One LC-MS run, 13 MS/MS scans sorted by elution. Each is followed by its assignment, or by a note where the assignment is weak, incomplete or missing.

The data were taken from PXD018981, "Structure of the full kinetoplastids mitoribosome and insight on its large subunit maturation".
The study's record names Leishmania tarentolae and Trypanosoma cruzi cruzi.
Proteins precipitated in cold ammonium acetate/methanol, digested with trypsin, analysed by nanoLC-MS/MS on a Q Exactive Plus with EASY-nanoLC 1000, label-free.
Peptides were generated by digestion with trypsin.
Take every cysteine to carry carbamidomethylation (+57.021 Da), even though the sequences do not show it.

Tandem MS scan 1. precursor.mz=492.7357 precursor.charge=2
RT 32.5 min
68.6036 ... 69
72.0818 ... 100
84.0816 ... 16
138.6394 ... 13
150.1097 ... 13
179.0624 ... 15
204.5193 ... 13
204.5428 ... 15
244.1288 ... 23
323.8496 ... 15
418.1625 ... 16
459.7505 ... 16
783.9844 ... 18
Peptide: SGVEWHNR, 0.60
What each peak is:
68.6036 ... 69 "?"
72.0818 ... 100 "imm. V"
84.0816 ... 16 "?"
138.6394 ... 13 "?"
150.1097 ... 13 "?"
179.0624 ... 15 "?"
204.5193 ... 13 "?"
204.5428 ... 15 "?"
244.1288 ... 23 "b3"
323.8496 ... 15 "?"
418.1625 ... 16 "?"
459.7505 ... 16 "?"
783.9844 ... 18 "?"

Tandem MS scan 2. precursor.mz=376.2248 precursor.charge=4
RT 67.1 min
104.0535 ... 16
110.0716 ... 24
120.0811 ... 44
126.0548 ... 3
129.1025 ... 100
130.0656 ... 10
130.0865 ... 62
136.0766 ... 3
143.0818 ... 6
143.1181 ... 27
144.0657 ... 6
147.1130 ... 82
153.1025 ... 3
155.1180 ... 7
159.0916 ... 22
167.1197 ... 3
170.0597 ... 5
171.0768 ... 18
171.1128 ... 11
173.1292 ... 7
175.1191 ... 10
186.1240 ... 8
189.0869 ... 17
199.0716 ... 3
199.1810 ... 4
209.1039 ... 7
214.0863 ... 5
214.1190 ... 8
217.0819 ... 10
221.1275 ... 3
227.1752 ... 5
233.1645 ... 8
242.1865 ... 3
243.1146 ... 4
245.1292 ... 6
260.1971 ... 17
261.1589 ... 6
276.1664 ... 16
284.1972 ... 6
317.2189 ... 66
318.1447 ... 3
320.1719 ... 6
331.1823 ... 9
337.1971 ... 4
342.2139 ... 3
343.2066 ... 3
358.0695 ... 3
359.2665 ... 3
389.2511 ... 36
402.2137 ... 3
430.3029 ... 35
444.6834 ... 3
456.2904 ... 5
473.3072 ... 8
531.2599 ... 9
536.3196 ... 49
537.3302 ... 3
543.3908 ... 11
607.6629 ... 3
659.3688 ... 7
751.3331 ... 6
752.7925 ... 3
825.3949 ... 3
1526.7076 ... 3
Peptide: KMAAEKNVSLIGIK, 0.99
Theoretical neutral mass: 1500.8698 Da
Bonds covered: 8 of 13
Protein's organism: Leishmania tarentolae
What each peak is:
104.0535 ... 16 "imm. M"
110.0716 ... 24 "?"
120.0811 ... 44 "?"
126.0548 ... 3 "?"
129.1025 ... 100 "y1-18"
130.0656 ... 10 "?"
130.0865 ... 62 "y1-17"
136.0766 ... 3 "?"
143.0818 ... 6 "?"
143.1181 ... 27 "?"
144.0657 ... 6 "?"
147.1130 ... 82 "y1"
153.1025 ... 3 "?"
155.1180 ... 7 "?"
159.0916 ... 22 "?"
167.1197 ... 3 "?"
170.0597 ... 5 "?"
171.0768 ... 18 "?"
171.1128 ... 11 "?"
173.1292 ... 7 "?"
175.1191 ... 10 "?"
186.1240 ... 8 "?"
189.0869 ... 17 "?"
199.0716 ... 3 "?"
199.1810 ... 4 "?"
209.1039 ... 7 "?"
214.0863 ... 5 "?"
214.1190 ... 8 "?"
217.0819 ... 10 "?"
221.1275 ... 3 "?"
227.1752 ... 5 "?"
233.1645 ... 8 "?"
242.1865 ... 3 "y2-18"
243.1146 ... 4 "b2-17"
245.1292 ... 6 "?"
260.1971 ... 17 "y2"
261.1589 ... 6 "?"
276.1664 ... 16 "?"
284.1972 ... 6 "internal LIG"
317.2189 ... 66 "y3"
318.1447 ... 3 "?"
320.1719 ... 6 "?"
331.1823 ... 9 "b3"
337.1971 ... 4 "?"
342.2139 ... 3 "internal KNV"
343.2066 ... 3 "?"
358.0695 ... 3 "?"
359.2665 ... 3 "?"
389.2511 ... 36 "?"
402.2137 ... 3 "b4"
430.3029 ... 35 "y4"
444.6834 ... 3 "?"
456.2904 ... 5 "?"
473.3072 ... 8 "?"
531.2599 ... 9 "b5"
536.3196 ... 49 "?"
537.3302 ... 3 "?"
543.3908 ... 11 "y5"
607.6629 ... 3 "?"
659.3688 ... 7 "?"
751.3331 ... 6 "?"
752.7925 ... 3 "?"
825.3949 ... 3 "?"
1526.7076 ... 3 "?"

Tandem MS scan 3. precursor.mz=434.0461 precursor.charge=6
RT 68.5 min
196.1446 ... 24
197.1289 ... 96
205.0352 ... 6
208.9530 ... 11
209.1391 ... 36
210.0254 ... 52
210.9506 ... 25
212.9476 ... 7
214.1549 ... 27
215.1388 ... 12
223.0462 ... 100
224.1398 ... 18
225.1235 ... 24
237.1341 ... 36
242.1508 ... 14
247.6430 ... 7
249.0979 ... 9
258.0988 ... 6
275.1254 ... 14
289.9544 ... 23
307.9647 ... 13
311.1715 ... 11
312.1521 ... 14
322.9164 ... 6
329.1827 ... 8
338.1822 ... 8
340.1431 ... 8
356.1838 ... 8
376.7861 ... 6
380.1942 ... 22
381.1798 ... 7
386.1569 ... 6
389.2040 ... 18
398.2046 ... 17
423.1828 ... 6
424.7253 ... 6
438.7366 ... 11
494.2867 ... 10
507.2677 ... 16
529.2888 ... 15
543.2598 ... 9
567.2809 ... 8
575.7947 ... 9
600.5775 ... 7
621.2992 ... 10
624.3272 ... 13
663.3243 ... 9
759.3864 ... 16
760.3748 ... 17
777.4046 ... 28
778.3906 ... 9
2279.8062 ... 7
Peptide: QLSSDGEREAFTQHHVPADRYR, 0.90
Theoretical neutral mass: 2598.2324 Da
Bonds covered: 8 of 21
Protein's organism: Leishmania tarentolae
What each peak is:
196.1446 ... 24 "?"
197.1289 ... 96 "?"
205.0352 ... 6 "?"
208.9530 ... 11 "?"
209.1391 ... 36 "?"
210.0254 ... 52 "?"
210.9506 ... 25 "?"
212.9476 ... 7 "?"
214.1549 ... 27 "a2"
215.1388 ... 12 "?"
223.0462 ... 100 "?"
224.1398 ... 18 "b2-18"
225.1235 ... 24 "b2-17"
237.1341 ... 36 "?"
242.1508 ... 14 "b2"
247.6430 ... 7 "y3^2"
249.0979 ... 9 "?"
258.0988 ... 6 "?"
275.1254 ... 14 "?"
289.9544 ... 23 "?"
307.9647 ... 13 "?"
311.1715 ... 11 "b3-18"
312.1521 ... 14 "b3-17"
322.9164 ... 6 "?"
329.1827 ... 8 "b3"
338.1822 ... 8 "y2"
340.1431 ... 8 "?"
356.1838 ... 8 "?"
376.7861 ... 6 "?"
380.1942 ... 22 "y6-18^2"
381.1798 ... 7 "?"
386.1569 ... 6 "?"
389.2040 ... 18 "y6^2"
398.2046 ... 17 "b4-18"
423.1828 ... 6 "?"
424.7253 ... 6 "?"
438.7366 ... 11 "y7^2"
494.2867 ... 10 "y3"
507.2677 ... 16 "y8^2"
529.2888 ... 15 "?"
543.2598 ... 9 "?"
567.2809 ... 8 "y9-17^2"
575.7947 ... 9 "y9^2"
600.5775 ... 7 "?"
621.2992 ... 10 "?"
624.3272 ... 13 "?"
663.3243 ... 9 "y5-17"
759.3864 ... 16 "y6-18"
760.3748 ... 17 "y6-17"
777.4046 ... 28 "y6"
778.3906 ... 9 "?"
2279.8062 ... 7 "?"

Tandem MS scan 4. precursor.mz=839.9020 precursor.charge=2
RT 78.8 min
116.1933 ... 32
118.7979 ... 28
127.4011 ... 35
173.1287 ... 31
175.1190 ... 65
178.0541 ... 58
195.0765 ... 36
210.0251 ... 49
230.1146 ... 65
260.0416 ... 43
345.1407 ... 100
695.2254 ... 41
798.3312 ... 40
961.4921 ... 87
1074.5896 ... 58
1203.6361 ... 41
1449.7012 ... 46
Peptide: TQDMELSKEEEALR, 0.90
Theoretical neutral mass: 1677.7880 Da
Bonds covered: 6 of 13
Protein's organism: Leishmania tarentolae
What each peak is:
116.1933 ... 32 "?"
118.7979 ... 28 "?"
127.4011 ... 35 "?"
173.1287 ... 31 "?"
175.1190 ... 65 "y1"
178.0541 ... 58 "?"
195.0765 ... 36 "?"
210.0251 ... 49 "?"
230.1146 ... 65 "b2"
260.0416 ... 43 "?"
345.1407 ... 100 "b3"
695.2254 ... 41 "?"
798.3312 ... 40 "?"
961.4921 ... 87 "y8"
1074.5896 ... 58 "y9"
1203.6361 ... 41 "y10"
1449.7012 ... 46 "y12"

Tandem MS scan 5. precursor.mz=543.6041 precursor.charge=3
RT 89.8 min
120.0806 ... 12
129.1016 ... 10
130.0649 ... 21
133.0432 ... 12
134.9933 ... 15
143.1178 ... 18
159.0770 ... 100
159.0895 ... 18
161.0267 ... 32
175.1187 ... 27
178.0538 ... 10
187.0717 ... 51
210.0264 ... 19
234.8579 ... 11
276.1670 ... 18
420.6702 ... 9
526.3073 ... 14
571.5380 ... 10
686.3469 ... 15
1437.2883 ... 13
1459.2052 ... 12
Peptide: DAVTDRWVCHLTR, 0.90
Theoretical neutral mass: 1627.7889 Da
Bonds covered: 5 of 12
Protein's organism: Leishmania tarentolae
What each peak is:
120.0806 ... 12 "?"
129.1016 ... 10 "?"
130.0649 ... 21 "?"
133.0432 ... 12 "imm. C(cam)"
134.9933 ... 15 "?"
143.1178 ... 18 "?"
159.0770 ... 100 "a2"
159.0895 ... 18 "imm. W"
161.0267 ... 32 "?"
175.1187 ... 27 "y1"
178.0538 ... 10 "?"
187.0717 ... 51 "b2"
210.0264 ... 19 "?"
234.8579 ... 11 "?"
276.1670 ... 18 "y2"
420.6702 ... 9 "?"
526.3073 ... 14 "y4"
571.5380 ... 10 "?"
686.3469 ... 15 "y5"
1437.2883 ... 13 "?"
1459.2052 ... 12 "?"

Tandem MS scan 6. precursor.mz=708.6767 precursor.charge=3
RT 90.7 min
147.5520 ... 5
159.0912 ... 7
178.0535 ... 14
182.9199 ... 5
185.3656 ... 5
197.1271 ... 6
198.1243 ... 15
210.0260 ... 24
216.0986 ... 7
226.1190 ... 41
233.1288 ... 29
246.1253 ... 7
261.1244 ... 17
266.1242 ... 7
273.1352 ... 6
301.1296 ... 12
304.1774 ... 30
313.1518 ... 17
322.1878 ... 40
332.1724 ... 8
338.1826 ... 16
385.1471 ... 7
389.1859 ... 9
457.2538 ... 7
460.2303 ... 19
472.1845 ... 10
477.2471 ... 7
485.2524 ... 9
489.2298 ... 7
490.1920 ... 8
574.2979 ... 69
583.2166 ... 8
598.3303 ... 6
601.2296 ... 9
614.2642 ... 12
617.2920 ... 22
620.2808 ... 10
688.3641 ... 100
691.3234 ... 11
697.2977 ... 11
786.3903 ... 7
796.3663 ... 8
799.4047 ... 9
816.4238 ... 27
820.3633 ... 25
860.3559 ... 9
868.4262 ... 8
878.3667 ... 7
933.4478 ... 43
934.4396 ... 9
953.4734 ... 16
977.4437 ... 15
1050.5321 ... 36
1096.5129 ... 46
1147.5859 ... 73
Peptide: YPQSWDTVPPHQPSRSEI, 0.90
Theoretical neutral mass: 2123.0072 Da
Bonds covered: 8 of 17
Protein's organism: Leishmania tarentolae
What each peak is:
147.5520 ... 5 "?"
159.0912 ... 7 "imm. W"
178.0535 ... 14 "?"
182.9199 ... 5 "?"
185.3656 ... 5 "?"
197.1271 ... 6 "internal VP"
198.1243 ... 15 "internal PQ-28"
210.0260 ... 24 "?"
216.0986 ... 7 "internal QS"
226.1190 ... 41 "internal PQ"
233.1288 ... 29 "a2"
246.1253 ... 7 "?"
261.1244 ... 17 "b2"
266.1242 ... 7 "internal HQ"
273.1352 ... 6 "?"
301.1296 ... 12 "?"
304.1774 ... 30 "?"
313.1518 ... 17 "internal PQS"
322.1878 ... 40 "?"
332.1724 ... 8 "internal PPH"
338.1826 ... 16 "?"
385.1471 ... 7 "?"
389.1859 ... 9 "b3"
457.2538 ... 7 "?"
460.2303 ... 19 "internal PPHQ"
472.1845 ... 10 "?"
477.2471 ... 7 "y8^2"
485.2524 ... 9 "?"
489.2298 ... 7 "?"
490.1920 ... 8 "internal SWDT"
574.2979 ... 69 "y10^2"
583.2166 ... 8 "?"
598.3303 ... 6 "?"
601.2296 ... 9 "?"
614.2642 ... 12 "?"
617.2920 ... 22 "?"
620.2808 ... 10 "?"
688.3641 ... 100 "y6"
691.3234 ... 11 "?"
697.2977 ... 11 "?"
786.3903 ... 7 "?"
796.3663 ... 8 "?"
799.4047 ... 9 "y7-17"
816.4238 ... 27 "y7"
820.3633 ... 25 "?"
860.3559 ... 9 "b7-18"
868.4262 ... 8 "y15^2"
878.3667 ... 7 "b7"
933.4478 ... 43 "?"
934.4396 ... 9 "?"
953.4734 ... 16 "y8"
977.4437 ... 15 "b8"
1050.5321 ... 36 "y9"
1096.5129 ... 46 "?"
1147.5859 ... 73 "y10"

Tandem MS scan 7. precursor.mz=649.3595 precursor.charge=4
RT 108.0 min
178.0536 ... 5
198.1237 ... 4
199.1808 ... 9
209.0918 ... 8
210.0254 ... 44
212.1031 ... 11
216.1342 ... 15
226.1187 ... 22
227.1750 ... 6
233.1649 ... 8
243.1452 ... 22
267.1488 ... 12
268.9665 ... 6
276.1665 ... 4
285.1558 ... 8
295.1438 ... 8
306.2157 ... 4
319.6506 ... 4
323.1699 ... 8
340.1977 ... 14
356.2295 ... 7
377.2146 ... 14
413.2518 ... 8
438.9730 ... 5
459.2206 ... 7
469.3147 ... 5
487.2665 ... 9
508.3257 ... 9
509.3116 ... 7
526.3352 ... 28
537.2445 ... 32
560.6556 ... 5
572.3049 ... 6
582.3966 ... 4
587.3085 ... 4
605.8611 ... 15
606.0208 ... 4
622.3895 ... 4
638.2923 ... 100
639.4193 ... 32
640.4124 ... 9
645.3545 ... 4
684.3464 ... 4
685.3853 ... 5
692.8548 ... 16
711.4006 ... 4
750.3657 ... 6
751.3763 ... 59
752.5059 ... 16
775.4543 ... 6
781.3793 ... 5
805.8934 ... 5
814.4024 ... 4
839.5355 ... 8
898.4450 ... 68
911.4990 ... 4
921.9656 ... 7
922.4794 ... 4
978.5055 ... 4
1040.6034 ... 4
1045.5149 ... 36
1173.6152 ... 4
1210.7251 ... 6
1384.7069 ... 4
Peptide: IILLSATNKATLQELSSDSSHLPR, 0.45; or IFPLETAAERVSLVDLRHELER via the M+1 peak, 0.05
What each peak is (first sequence):
178.0536 ... 5 "?"
198.1237 ... 4 "?"
199.1808 ... 9 "a2"
209.0918 ... 8 "?"
210.0254 ... 44 "?"
212.1031 ... 11 "?"
216.1342 ... 15 "?"
226.1187 ... 22 "?"
227.1750 ... 6 "b2"
233.1649 ... 8 "?"
243.1452 ... 22 "?"
267.1488 ... 12 "?"
268.9665 ... 6 "?"
276.1665 ... 4 "?"
285.1558 ... 8 "?"
295.1438 ... 8 "?"
306.2157 ... 4 "?"
319.6506 ... 4 "?"
323.1699 ... 8 "?"
340.1977 ... 14 "?"
356.2295 ... 7 "?"
377.2146 ... 14 "?"
413.2518 ... 8 "?"
438.9730 ... 5 "?"
459.2206 ... 7 "?"
469.3147 ... 5 "?"
487.2665 ... 9 "?"
508.3257 ... 9 "?"
509.3116 ... 7 "?"
526.3352 ... 28 "?"
537.2445 ... 32 "?"
560.6556 ... 5 "?"
572.3049 ... 6 "?"
582.3966 ... 4 "?"
587.3085 ... 4 "?"
605.8611 ... 15 "?"
606.0208 ... 4 "?"
622.3895 ... 4 "?"
638.2923 ... 100 "?"
639.4193 ... 32 "?"
640.4124 ... 9 "?"
645.3545 ... 4 "?"
684.3464 ... 4 "?"
685.3853 ... 5 "?"
692.8548 ... 16 "?"
711.4006 ... 4 "?"
750.3657 ... 6 "?"
751.3763 ... 59 "?"
752.5059 ... 16 "?"
775.4543 ... 6 "?"
781.3793 ... 5 "?"
805.8934 ... 5 "?"
814.4024 ... 4 "?"
839.5355 ... 8 "?"
898.4450 ... 68 "y8"
911.4990 ... 4 "?"
921.9656 ... 7 "?"
922.4794 ... 4 "?"
978.5055 ... 4 "?"
1040.6034 ... 4 "?"
1045.5149 ... 36 "?"
1173.6152 ... 4 "?"
1210.7251 ... 6 "?"
1384.7069 ... 4 "?"

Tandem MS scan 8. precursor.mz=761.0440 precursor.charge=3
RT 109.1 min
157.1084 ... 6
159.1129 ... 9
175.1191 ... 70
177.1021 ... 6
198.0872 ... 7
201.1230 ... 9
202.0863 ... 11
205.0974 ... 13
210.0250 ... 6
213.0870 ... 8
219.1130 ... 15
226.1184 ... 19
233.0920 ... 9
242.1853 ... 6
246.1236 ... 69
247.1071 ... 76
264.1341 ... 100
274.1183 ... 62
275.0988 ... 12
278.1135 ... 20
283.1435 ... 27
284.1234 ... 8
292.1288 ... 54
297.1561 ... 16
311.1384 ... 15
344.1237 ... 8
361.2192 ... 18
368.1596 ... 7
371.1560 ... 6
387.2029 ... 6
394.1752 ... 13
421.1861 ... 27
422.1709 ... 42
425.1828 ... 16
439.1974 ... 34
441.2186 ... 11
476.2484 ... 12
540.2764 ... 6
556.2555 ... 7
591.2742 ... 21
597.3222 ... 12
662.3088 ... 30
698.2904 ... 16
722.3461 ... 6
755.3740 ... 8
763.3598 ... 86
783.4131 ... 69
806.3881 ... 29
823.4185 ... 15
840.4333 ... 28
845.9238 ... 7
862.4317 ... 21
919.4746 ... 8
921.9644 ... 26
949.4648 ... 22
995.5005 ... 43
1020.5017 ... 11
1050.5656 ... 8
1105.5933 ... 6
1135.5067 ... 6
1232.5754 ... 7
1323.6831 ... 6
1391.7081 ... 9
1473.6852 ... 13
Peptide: QYFYNPQAFSVIPERHER, 0.90
Theoretical neutral mass: 2280.1076 Da
Bonds covered: 8 of 17
Protein's organism: Leishmania tarentolae
What each peak is:
157.1084 ... 6 "y1-18"
159.1129 ... 9 "?"
175.1191 ... 70 "y1"
177.1021 ... 6 "?"
198.0872 ... 7 "?"
201.1230 ... 9 "?"
202.0863 ... 11 "?"
205.0974 ... 13 "?"
210.0250 ... 6 "?"
213.0870 ... 8 "?"
219.1130 ... 15 "internal AF"
226.1184 ... 19 "internal PQ"
233.0920 ... 9 "?"
242.1853 ... 6 "?"
246.1236 ... 69 "?"
247.1071 ... 76 "?"
264.1341 ... 100 "a2"
274.1183 ... 62 "b2-18"
275.0988 ... 12 "?"
278.1135 ... 20 "internal YN"
283.1435 ... 27 "internal YF-28"
284.1234 ... 8 "?"
292.1288 ... 54 "b2"
297.1561 ... 16 "internal PQA"
311.1384 ... 15 "internal YF"
344.1237 ... 8 "?"
361.2192 ... 18 "?"
368.1596 ... 7 "?"
371.1560 ... 6 "?"
387.2029 ... 6 "?"
394.1752 ... 13 "?"
421.1861 ... 27 "b3-18"
422.1709 ... 42 "b3-17"
425.1828 ... 16 "internal FYN"
439.1974 ... 34 "b3"
441.2186 ... 11 "y3"
476.2484 ... 12 "?"
540.2764 ... 6 "?"
556.2555 ... 7 "?"
591.2742 ... 21 "?"
597.3222 ... 12 "y4"
662.3088 ... 30 "?"
698.2904 ... 16 "b5-18"
722.3461 ... 6 "?"
755.3740 ... 8 "p-17^3"
763.3598 ... 86 "?"
783.4131 ... 69 "y13^2"
806.3881 ... 29 "y6-17"
823.4185 ... 15 "y6"
840.4333 ... 28 "y14^2"
845.9238 ... 7 "?"
862.4317 ... 21 "?"
919.4746 ... 8 "y7-17"
921.9644 ... 26 "y15^2"
949.4648 ... 22 "?"
995.5005 ... 43 "y16^2"
1020.5017 ... 11 "?"
1050.5656 ... 8 "?"
1105.5933 ... 6 "?"
1135.5067 ... 6 "?"
1232.5754 ... 7 "?"
1323.6831 ... 6 "y11-17"
1391.7081 ... 9 "?"
1473.6852 ... 13 "?"
Probable co-eluting peptide: FGYSLLKGPSPDASVTADDSVR (3+, m/z 761.38): 205.0974 -> b2, 361.2192 -> y3, 368.1596 -> b3, 476.2484 -> y4, 591.2742 -> y5, 662.3088 -> y6, 763.3598 -> y7, 862.4317 -> y8, 949.4648 -> y9, 1020.5017 -> y10, 1050.5656 -> b10, 1232.5754 -> y12, 1473.6852 -> y15

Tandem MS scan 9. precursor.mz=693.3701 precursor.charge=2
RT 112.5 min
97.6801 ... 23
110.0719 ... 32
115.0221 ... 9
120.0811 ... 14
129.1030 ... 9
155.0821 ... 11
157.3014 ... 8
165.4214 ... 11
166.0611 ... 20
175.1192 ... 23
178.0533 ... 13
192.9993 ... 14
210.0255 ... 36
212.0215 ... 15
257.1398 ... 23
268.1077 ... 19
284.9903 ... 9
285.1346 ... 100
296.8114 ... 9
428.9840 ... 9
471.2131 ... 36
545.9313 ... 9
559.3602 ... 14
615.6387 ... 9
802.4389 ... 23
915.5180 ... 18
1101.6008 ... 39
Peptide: FHWIQDTLAVR, 0.99
Theoretical neutral mass: 1384.7252 Da
Bonds covered: 5 of 10
Protein's organism: Leishmania tarentolae
What each peak is:
97.6801 ... 23 "?"
110.0719 ... 32 "imm. H"
115.0221 ... 9 "?"
120.0811 ... 14 "imm. F"
129.1030 ... 9 "?"
155.0821 ... 11 "?"
157.3014 ... 8 "?"
165.4214 ... 11 "?"
166.0611 ... 20 "?"
175.1192 ... 23 "y1"
178.0533 ... 13 "?"
192.9993 ... 14 "?"
210.0255 ... 36 "?"
212.0215 ... 15 "?"
257.1398 ... 23 "a2"
268.1077 ... 19 "?"
284.9903 ... 9 "?"
285.1346 ... 100 "b2"
296.8114 ... 9 "?"
428.9840 ... 9 "?"
471.2131 ... 36 "b3"
545.9313 ... 9 "?"
559.3602 ... 14 "y5"
615.6387 ... 9 "?"
802.4389 ... 23 "y7"
915.5180 ... 18 "y8"
1101.6008 ... 39 "y9"

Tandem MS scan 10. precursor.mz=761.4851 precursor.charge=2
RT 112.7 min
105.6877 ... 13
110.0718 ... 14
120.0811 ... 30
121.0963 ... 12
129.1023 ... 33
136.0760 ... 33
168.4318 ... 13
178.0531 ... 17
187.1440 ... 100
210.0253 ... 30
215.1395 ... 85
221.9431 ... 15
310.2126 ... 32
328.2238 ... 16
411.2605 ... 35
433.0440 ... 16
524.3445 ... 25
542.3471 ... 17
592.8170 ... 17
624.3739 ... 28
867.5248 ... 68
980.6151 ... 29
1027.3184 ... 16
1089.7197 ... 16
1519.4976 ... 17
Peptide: TIITLLPVVEKAPK, 0.90
Theoretical neutral mass: 1520.9542 Da
Bonds covered: 4 of 13
Protein's organism: Leishmania tarentolae
What each peak is:
105.6877 ... 13 "?"
110.0718 ... 14 "?"
120.0811 ... 30 "?"
121.0963 ... 12 "?"
129.1023 ... 33 "y1-18"
136.0760 ... 33 "?"
168.4318 ... 13 "?"
178.0531 ... 17 "?"
187.1440 ... 100 "a2"
210.0253 ... 30 "?"
215.1395 ... 85 "b2"
221.9431 ... 15 "?"
310.2126 ... 32 "b3-18"
328.2238 ... 16 "b3"
411.2605 ... 35 "b4-18"
433.0440 ... 16 "?"
524.3445 ... 25 "b5-18"
542.3471 ... 17 "?"
592.8170 ... 17 "?"
624.3739 ... 28 "internal PVVEKA"
867.5248 ... 68 "y8"
980.6151 ... 29 "y9"
1027.3184 ... 16 "?"
1089.7197 ... 16 "?"
1519.4976 ... 17 "?"

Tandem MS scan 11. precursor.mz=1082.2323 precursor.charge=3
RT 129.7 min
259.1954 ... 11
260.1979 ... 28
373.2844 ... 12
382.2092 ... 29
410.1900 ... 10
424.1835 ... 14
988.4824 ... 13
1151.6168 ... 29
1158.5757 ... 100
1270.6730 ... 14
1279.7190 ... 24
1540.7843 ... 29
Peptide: GGSSELDRSVAVPLGNPETVKQMYEVQILK, 0.60
What each peak is:
259.1954 ... 11 "?"
260.1979 ... 28 "y2"
373.2844 ... 12 "y3"
382.2092 ... 29 "internal PLGN"
410.1900 ... 10 "?"
424.1835 ... 14 "?"
988.4824 ... 13 "b10"
1151.6168 ... 29 "y9"
1158.5757 ... 100 "b12"
1270.6730 ... 14 "?"
1279.7190 ... 24 "y10"
1540.7843 ... 29 "b29-18^2"

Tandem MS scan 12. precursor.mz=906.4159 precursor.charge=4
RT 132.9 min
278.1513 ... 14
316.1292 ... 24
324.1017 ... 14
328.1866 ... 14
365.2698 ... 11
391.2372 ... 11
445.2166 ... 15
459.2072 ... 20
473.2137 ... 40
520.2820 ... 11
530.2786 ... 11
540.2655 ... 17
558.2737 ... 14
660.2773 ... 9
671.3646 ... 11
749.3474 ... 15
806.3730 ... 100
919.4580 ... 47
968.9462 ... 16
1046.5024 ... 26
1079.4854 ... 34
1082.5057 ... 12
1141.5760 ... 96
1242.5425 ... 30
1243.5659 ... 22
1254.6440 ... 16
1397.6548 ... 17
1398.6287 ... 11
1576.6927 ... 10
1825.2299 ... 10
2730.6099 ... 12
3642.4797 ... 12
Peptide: TYAHPPEIHPTNLSFNDIDSMYCIGNDELMK, 0.90
Theoretical neutral mass: 3621.6214 Da
Bonds covered: 10 of 30
Protein's organism: Leishmania tarentolae
What each peak is:
278.1513 ... 14 "y2"
316.1292 ... 24 "?"
324.1017 ... 14 "internal YC"
328.1866 ... 14 "?"
365.2698 ... 11 "?"
391.2372 ... 11 "y3"
445.2166 ... 15 "a4"
459.2072 ... 20 "?"
473.2137 ... 40 "b4"
520.2820 ... 11 "y4"
530.2786 ... 11 "?"
540.2655 ... 17 "?"
558.2737 ... 14 "?"
660.2773 ... 9 "?"
671.3646 ... 11 "?"
749.3474 ... 15 "y6"
806.3730 ... 100 "y7"
919.4580 ... 47 "y8"
968.9462 ... 16 "?"
1046.5024 ... 26 "b9"
1079.4854 ... 34 "y9"
1082.5057 ... 12 "?"
1141.5760 ... 96 "?"
1242.5425 ... 30 "y10"
1243.5659 ... 22 "?"
1254.6440 ... 16 "?"
1397.6548 ... 17 "?"
1398.6287 ... 11 "?"
1576.6927 ... 10 "?"
1825.2299 ... 10 "?"
2730.6099 ... 12 "?"
3642.4797 ... 12 "?"

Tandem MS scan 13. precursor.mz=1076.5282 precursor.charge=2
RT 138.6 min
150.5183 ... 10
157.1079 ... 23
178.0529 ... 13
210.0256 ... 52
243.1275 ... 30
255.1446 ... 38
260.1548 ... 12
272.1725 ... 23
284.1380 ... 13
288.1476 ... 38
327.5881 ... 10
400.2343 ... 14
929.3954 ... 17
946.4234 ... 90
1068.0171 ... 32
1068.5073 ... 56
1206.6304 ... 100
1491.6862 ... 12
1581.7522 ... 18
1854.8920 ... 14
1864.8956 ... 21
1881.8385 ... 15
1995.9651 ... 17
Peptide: RMPWPYDLTSMIFNQPR, 0.90
Theoretical neutral mass: 2151.0394 Da
Bonds covered: 7 of 16
Protein's organism: Leishmania tarentolae
What each peak is:
150.5183 ... 10 "?"
157.1079 ... 23 "y1-18"
178.0529 ... 13 "?"
210.0256 ... 52 "?"
243.1275 ... 30 "?"
255.1446 ... 38 "y2-17"
260.1548 ... 12 "a2"
272.1725 ... 23 "y2"
284.1380 ... 13 "internal PW"
288.1476 ... 38 "b2"
327.5881 ... 10 "?"
400.2343 ... 14 "y3"
929.3954 ... 17 "b7-17"
946.4234 ... 90 "b7"
1068.0171 ... 32 "p-17^2"
1068.5073 ... 56 "?"
1206.6304 ... 100 "y10"
1491.6862 ... 12 "b12"
1581.7522 ... 18 "y13"
1854.8920 ... 14 "?"
1864.8956 ... 21 "y15"
1881.8385 ... 15 "?"
1995.9651 ... 17 "y16"